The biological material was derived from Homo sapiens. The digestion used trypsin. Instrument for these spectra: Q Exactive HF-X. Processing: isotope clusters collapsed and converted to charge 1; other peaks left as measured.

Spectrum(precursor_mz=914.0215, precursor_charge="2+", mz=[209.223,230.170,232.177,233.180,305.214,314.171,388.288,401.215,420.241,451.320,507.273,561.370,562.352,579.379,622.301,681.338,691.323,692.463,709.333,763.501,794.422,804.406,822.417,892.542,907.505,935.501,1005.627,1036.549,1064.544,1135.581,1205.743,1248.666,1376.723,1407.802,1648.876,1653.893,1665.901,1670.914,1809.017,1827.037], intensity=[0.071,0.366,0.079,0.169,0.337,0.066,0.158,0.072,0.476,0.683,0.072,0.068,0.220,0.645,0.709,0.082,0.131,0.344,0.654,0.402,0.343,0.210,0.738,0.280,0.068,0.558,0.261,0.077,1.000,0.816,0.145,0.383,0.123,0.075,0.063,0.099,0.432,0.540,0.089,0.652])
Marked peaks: 451.320 y1; 579.379 y2; 692.463 y3; 763.501 y4; 892.542 y5; 1005.627 y6; 1205.743 y8; 1407.802 y10; 420.241 b1; 507.273 b2; 622.301 b3; 709.333 b4; 822.417 b5; 935.501 b6; 1064.544 b7; 1135.581 b8; 1248.666 b9; 1376.723 b10; 561.370 y2-H2O; 562.352 y2-NH3; 691.323 b4-H2O; 804.406 b5-H2O; 681.338 a4; 794.422 a5; 907.505 a6; 1036.549 a7; 1827.037 prec; 314.171 int. LEA; 305.214 cleaved tag
Peptide call: (+304.21)-N(+0.98)SDSILEAIQK(+304.21) (firm, 99%)
Modified residues: a TMTpro tag on the N-terminus, deamidation on N1 and a TMTpro tag on K11 | Mass error: +0.1 ppm | Intensity explained: 83% | Bonds covered: 10 of 10 | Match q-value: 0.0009 | Protein match: NADH dehydrogenase [ubiquinone] flavoprotein 2, mitochondrial (NDUFV2, P19404) | Organism: Homo sapiens | Neutral mass: 1826.028 Da